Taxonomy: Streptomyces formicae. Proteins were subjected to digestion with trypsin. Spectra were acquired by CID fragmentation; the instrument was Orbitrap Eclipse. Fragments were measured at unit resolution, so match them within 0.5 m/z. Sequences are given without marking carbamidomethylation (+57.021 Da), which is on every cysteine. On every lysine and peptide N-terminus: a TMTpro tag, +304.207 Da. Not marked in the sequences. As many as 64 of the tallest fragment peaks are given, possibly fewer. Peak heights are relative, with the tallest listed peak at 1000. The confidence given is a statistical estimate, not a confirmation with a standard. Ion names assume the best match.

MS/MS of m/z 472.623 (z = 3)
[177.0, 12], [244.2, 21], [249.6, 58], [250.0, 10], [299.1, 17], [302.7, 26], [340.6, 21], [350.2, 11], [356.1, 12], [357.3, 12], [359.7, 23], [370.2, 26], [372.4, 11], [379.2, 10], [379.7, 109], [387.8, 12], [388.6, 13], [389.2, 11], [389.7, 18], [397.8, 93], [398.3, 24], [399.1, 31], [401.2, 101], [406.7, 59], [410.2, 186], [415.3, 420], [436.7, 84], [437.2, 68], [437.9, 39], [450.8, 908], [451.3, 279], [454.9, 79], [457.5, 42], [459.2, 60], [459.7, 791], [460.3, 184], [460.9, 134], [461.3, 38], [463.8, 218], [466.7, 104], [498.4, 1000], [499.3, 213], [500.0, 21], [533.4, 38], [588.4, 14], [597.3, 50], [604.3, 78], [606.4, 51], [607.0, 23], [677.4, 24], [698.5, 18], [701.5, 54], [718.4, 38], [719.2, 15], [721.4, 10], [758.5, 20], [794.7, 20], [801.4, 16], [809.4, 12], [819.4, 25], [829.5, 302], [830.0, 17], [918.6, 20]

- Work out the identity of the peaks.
  y7-18(2+) = 397.8; y3 = 401.2; y7(2+) = 406.7; b5(2+) = 410.2; b6-18(2+) = 450.8; b6(2+) = 459.7; prec-18(3+) = 466.7; y4 = 498.4; y4 M+1 = 499.3; b2 = 533.4; y5 = 597.3; b3 = 604.3; b4 = 718.4; b4 M+1 = 719.2; b5 = 819.4; b6 = 918.6

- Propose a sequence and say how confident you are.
  DLANTVPLLR
Confidence: secure
Competing matches: none close

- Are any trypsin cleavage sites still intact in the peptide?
  No missed sites.